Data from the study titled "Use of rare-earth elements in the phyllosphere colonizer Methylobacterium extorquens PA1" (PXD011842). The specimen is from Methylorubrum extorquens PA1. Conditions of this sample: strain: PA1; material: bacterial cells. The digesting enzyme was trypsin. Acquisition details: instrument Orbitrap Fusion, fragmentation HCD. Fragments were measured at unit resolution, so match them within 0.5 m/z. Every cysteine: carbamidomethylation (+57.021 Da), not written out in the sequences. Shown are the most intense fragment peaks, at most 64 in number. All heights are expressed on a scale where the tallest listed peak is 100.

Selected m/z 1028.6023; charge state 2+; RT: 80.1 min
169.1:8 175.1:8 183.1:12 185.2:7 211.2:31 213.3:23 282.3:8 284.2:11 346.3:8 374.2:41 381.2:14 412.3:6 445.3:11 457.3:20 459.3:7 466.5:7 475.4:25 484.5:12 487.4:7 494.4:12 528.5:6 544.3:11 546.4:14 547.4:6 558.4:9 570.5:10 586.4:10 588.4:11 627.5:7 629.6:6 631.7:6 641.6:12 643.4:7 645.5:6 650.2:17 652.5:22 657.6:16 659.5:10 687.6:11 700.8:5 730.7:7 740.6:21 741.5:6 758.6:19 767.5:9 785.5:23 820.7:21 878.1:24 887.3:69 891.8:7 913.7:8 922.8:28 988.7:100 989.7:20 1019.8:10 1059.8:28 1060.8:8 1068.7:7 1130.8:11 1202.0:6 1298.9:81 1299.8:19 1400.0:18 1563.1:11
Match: IVAPLYTPAAAPAPAPAPLVR 99%
Modifications: none
Mass error: +1.0 ppm
Cleavages seen: 15 of 20
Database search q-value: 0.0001
Peaks accounted for: y1 at 175.1; a2 at 185.2; b2 at 213.3; b3 at 284.2; b4 at 381.2; y4 at 484.5; b5 at 494.4; a6 at 629.6; y14^2 at 650.2; y6 at 652.5; b6 at 657.6; y15^2 at 700.8; a7 at 730.7; b7-H2O at 740.6; b7-H2O+i at 741.5; b7 at 758.6; y8 at 820.7; y18-H2O^2 at 878.1; y18^2 at 887.3; y9 at 891.8; y19-H2O^2 at 913.7; y19^2 at 922.8; y10 at 988.7; y10+i at 989.7; p-H2O^2 at 1019.8; y11 at 1059.8; y11+i at 1060.8; b11 at 1068.7; y12 at 1130.8; y13 at 1202.0; y14 at 1298.9; y14+i at 1299.8; y15 at 1400.0; y16 at 1563.1